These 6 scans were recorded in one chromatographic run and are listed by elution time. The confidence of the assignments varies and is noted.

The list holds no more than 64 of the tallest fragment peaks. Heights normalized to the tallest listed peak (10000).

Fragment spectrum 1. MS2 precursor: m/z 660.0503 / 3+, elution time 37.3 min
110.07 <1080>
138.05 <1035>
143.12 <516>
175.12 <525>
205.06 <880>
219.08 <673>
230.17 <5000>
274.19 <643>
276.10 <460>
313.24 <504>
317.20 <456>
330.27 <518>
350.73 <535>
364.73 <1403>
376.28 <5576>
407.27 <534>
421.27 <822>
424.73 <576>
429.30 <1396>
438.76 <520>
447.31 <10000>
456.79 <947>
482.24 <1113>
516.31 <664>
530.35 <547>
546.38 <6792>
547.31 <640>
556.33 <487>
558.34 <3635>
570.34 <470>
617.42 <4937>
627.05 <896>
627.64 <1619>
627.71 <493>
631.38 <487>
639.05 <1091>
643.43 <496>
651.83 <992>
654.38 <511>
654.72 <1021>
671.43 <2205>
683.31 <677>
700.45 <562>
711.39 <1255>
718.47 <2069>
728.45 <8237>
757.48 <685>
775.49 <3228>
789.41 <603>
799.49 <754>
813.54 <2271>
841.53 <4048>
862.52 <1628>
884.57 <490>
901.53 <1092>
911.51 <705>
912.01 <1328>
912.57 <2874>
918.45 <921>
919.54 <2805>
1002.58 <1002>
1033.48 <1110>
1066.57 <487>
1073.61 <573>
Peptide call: K[+229.1629]AEIGIAM[+15.9949]GSGTAVAK[+229.1629] (confidence 0.98)
Chemical formula: C80[13C]8H154N20[15N]2O26S | Calculated monoisotopic mass: 1977.1334 Da | Observed mass: 1977.129 Da | Order not shown by the fragments: K1-A2
Annotation: {"376.28": "y1", "447.31": "y2", "546.38": "y3", "617.42": "y4", "718.47": "y5", "775.49": "y6", "862.52": "y7", "919.54": "y8", "1066.57": "y9", "429.30": "b2", "558.34": "b3", "671.43": "b4", "728.45": "b5", "364.73": "b5^2+", "841.53": "b6", "421.27": "b6^2+", "912.57": "b7", "456.79": "b7^2+", "700.45": "y5-H2O", "350.73": "y5-H2O^2+", "757.48": "y6-H2O", "901.53": "y8-H2O", "1002.58": "y9-CH4SO", "1073.61": "y10-CH4SO", "330.27": "a1", "530.35": "a3", "643.43": "a4", "813.54": "a6", "884.57": "a7", "654.38": "parent-NH3^3+", "205.06": "int. M[+15.9949]G", "219.08": "int. AM[+15.9949]", "276.10": "int. AM[+15.9949]G", "230.17": "cleaved tag", "654.72": "parent-NH3^3+ isotope"}

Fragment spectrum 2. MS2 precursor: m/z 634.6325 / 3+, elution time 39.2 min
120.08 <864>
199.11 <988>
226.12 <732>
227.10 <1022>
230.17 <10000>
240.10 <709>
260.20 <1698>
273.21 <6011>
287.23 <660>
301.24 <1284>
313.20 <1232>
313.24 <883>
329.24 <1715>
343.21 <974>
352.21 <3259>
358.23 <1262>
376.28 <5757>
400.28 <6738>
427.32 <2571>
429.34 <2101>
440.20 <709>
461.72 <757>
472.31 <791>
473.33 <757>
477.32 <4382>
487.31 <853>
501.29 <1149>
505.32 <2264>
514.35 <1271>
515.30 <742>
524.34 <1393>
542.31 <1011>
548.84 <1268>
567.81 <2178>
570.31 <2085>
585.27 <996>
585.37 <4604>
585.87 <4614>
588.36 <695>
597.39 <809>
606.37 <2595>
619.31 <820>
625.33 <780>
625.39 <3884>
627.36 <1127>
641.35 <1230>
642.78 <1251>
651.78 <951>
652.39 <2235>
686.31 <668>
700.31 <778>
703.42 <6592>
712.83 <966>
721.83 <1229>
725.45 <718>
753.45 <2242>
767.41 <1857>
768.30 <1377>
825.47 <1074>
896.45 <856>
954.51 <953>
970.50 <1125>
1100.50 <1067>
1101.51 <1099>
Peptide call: [+229.1629]-VAPQQC[+45.9877]S[+79.9663]EPETK[+229.1629] picked at isotope +1 (confidence 0.99)
Chemical formula: C71[13C]8H132N17[15N]2O28PS2 | Calculated monoisotopic mass: 1899.8877 Da | Protein's organism: Mus musculus | Observed mass: 1900.876 Da (M+1 peak) | Order not shown by the fragments: P3-Q4, C6-E8
Annotation: {"376.28": "y1", "477.32": "y2", "606.37": "y3", "703.42": "y4", "352.21": "y4^2+", "329.24": "b1", "400.28": "b2", "625.39": "b4", "753.45": "b5", "588.36": "y3-H2O", "343.21": "y4-H2O^2+", "1100.50": "b8-H3PO4", "301.24": "a1", "597.39": "a4", "725.45": "a5", "230.17": "cleaved tag", "1101.51": "b8-H3PO4 isotope"}

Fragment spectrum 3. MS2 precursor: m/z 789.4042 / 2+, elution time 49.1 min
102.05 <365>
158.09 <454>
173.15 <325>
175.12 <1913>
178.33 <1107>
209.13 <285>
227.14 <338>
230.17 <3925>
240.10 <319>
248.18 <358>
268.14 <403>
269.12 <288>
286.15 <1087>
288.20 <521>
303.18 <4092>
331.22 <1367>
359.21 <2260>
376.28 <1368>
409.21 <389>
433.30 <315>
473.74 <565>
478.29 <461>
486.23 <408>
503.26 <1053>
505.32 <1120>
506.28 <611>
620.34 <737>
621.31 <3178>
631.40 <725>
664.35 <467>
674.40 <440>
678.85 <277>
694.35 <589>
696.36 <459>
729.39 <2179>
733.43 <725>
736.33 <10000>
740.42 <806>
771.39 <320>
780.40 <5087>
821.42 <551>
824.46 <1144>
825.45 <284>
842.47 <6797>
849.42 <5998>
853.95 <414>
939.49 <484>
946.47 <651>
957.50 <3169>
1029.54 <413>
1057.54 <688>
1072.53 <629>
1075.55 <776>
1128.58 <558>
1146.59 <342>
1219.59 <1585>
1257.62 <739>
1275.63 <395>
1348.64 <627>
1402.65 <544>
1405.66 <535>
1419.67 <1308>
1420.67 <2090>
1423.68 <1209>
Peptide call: [+229.1629]-EFDDLP[+15.9949]LAEQR (confidence 0.35); alternatively none of these (confidence 0.65)
Observed mass: 1576.794 Da
Annotation: {"175.12": "y1", "303.18": "y2", "503.26": "y4", "729.39": "y6", "842.47": "y7", "957.50": "y8", "1072.53": "y9", "1219.59": "y10", "359.21": "b1", "506.28": "b2", "621.31": "b3", "736.33": "b4", "849.42": "b5", "1075.55": "b7", "1146.59": "b8", "1275.63": "b9", "158.09": "y1-NH3", "286.15": "y2-NH3", "486.23": "y4-NH3", "824.46": "y7-H2O", "825.45": "y7-NH3", "939.49": "y8-H2O", "1057.54": "b7-H2O", "1128.58": "b8-H2O", "1257.62": "b9-H2O", "331.22": "a1", "478.29": "a2", "821.42": "a5", "780.40": "parent-H2O^2+", "227.14": "int. LP[+15.9949]", "102.05": "Imm-E", "230.17": "cleaved tag"}

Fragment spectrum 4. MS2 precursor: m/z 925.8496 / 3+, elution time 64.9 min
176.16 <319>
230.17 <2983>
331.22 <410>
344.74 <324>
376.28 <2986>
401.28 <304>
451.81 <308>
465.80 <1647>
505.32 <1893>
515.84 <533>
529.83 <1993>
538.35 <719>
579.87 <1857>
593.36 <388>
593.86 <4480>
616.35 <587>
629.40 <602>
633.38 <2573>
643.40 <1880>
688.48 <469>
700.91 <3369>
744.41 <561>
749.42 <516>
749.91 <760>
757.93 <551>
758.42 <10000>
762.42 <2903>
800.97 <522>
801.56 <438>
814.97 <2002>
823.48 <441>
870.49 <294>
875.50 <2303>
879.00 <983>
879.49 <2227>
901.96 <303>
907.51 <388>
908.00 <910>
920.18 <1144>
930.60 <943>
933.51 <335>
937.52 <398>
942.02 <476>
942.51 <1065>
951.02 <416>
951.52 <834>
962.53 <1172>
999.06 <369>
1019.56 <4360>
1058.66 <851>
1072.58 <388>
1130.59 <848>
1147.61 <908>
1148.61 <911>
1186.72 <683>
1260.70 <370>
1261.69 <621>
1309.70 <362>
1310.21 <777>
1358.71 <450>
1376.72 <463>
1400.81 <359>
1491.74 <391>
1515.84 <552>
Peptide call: [+229.1629]-VK[+229.1629]LEQ[+0.9840]QVDDLEGSLEQEK[+229.1629] (confidence 0.45); alternatively [+229.1629]-VK[+229.1629]LEQQ[+0.9840]VDDLEGSLEQEK[+229.1629] (confidence 0.45)
The site of the modification is ambiguous.
Observed mass: 2774.527 Da
Annotation under the best match: {"376.28": "y1", "505.32": "y2", "633.38": "y3", "762.42": "y4", "875.50": "y5", "962.53": "y6", "1019.56": "y7", "1148.61": "y8", "1261.69": "y9", "1376.72": "y10", "1491.74": "y11", "593.36": "b6^2+", "757.93": "b9^2+", "879.00": "b11^2+", "907.51": "b12^2+", "951.02": "b13^2+", "616.35": "y3-NH3", "744.41": "y4-H2O", "1130.59": "y8-H2O", "1358.71": "y10-H2O", "749.42": "b9-NH3^2+", "870.49": "b11-NH3^2+", "942.02": "b13-H2O^2+", "942.51": "b13-NH3^2+", "999.06": "b14-NH3^2+", "920.18": "parent-NH3^3+", "230.17": "cleaved tag", "749.91": "b9-NH3^2+ isotope", "951.52": "b13^2+ isotope"}

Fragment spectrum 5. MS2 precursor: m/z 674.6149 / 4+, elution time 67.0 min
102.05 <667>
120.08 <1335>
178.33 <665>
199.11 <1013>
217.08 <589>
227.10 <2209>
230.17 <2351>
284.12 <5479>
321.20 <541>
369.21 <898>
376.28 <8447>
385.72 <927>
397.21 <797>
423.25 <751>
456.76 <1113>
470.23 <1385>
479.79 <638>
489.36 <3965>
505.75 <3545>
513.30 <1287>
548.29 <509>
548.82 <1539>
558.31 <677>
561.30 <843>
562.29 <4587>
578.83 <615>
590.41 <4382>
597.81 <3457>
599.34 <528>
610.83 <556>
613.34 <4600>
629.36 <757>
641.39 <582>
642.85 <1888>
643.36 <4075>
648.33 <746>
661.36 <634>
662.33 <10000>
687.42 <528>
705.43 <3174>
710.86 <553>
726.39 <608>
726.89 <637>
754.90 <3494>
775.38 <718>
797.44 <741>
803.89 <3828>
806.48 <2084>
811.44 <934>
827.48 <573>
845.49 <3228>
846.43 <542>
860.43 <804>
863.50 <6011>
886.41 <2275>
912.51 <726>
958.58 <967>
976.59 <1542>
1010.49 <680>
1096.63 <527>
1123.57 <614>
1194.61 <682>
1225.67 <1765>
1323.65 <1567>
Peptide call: [+229.1629]-RS[+79.9663]VSEAALAQ[+0.9840]PEGLLGTDTLK[+229.1629] (confidence 0.90)
Chemical formula: C108[13C]8H198N27[15N]2O41P | Calculated monoisotopic mass: 2694.4247 Da | Protein's organism: Mus musculus | Observed mass: 2694.430 Da | Order not shown by the fragments: R1-A6
Annotation: {"376.28": "y1", "489.36": "y2", "590.41": "y3", "705.43": "y4", "806.48": "y5", "863.50": "y6", "976.59": "y7", "470.23": "b6^2+", "1010.49": "b7", "505.75": "b7^2+", "1123.57": "b8", "562.29": "b8^2+", "1194.61": "b9", "597.81": "b9^2+", "1323.65": "b10", "662.33": "b10^2+", "710.86": "b11^2+", "775.38": "b12^2+", "803.89": "b13^2+", "860.43": "b14^2+", "687.42": "y4-H2O", "845.49": "y6-H2O", "423.25": "y6-H2O^2+", "958.58": "y7-H2O", "479.79": "y7-H2O^2+", "641.39": "b4-H3PO4", "321.20": "b4-H3PO4^2+", "385.72": "b5-H3PO4^2+", "912.51": "b7-H3PO4", "456.76": "b7-H3PO4^2+", "513.30": "b8-H3PO4^2+", "1096.63": "b9-H3PO4", "548.82": "b9-H3PO4^2+", "1225.67": "b10-H3PO4", "613.34": "b10-H3PO4^2+", "726.39": "b12-H3PO4^2+", "754.90": "b13-H3PO4^2+", "811.44": "b14-H3PO4^2+", "199.11": "int. Q[+0.9840]P-CO", "217.08": "int. SE", "227.10": "int. Q[+0.9840]P", "284.12": "int. PEG", "397.21": "int. PEGL", "102.05": "Imm-E", "230.17": "cleaved tag", "726.89": "b12-H3PO4^2+ isotope"}

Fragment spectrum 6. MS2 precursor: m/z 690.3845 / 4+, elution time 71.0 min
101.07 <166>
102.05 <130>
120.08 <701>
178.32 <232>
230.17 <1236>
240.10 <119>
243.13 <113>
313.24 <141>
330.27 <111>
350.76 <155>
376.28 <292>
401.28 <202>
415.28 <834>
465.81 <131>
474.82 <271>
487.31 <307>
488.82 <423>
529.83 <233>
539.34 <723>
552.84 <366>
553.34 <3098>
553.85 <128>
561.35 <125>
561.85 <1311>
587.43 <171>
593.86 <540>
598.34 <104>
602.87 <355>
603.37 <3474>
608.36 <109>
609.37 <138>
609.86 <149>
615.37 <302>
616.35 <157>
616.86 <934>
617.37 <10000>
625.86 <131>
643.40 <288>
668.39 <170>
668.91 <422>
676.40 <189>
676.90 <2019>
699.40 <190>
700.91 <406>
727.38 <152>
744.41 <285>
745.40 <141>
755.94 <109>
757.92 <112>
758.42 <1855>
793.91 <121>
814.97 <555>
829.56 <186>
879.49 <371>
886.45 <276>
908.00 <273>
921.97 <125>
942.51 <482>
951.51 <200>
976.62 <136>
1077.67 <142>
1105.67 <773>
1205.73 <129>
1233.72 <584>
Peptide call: [+229.1629]-TK[+229.1629]LEQQVDDLEGSLEQE[-18.0106]K[+229.1629] (confidence 0.65); alternatively [+229.1629]-TK[+229.1629]LEQQVDDLEGS[-18.0106]LEQEK[+229.1629] (confidence 0.15); alternatively [+229.1629]-TK[+229.1629]LEQQVDDLEGSLE[-18.0106]QEK[+229.1629] (confidence 0.05)
The site of the modification is ambiguous.
Observed mass: 2757.509 Da
Annotation under the best match: {"376.28": "y1", "487.31": "y2", "615.37": "y3", "744.41": "y4", "401.28": "b3^2+", "465.81": "b4^2+", "529.83": "b5^2+", "593.86": "b6^2+", "643.40": "b7^2+", "700.91": "b8^2+", "758.42": "b9^2+", "814.97": "b10^2+", "879.49": "b11^2+", "908.00": "b12^2+", "951.51": "b13^2+", "598.34": "y3-NH3", "727.38": "y4-NH3", "942.51": "b13-H2O^2+", "101.07": "Imm-Q", "102.05": "Imm-E", "230.17": "cleaved tag"}

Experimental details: The sample was prepared from Mus musculus. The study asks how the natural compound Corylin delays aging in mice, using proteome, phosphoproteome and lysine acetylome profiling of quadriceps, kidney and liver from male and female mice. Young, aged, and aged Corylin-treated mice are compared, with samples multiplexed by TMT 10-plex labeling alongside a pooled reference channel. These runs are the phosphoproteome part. Experimental condition: strain: C57BL/6J; material: quadriceps muscle; extract: TiO2 phosphopeptide enrichment (acetyl-lysine flow-through); sex: male; mixed groups: young, aged, aged + Corylin, pooled reference. The protease used was trypsin. Tandem mass spectra were obtained on Orbitrap Fusion Lumos.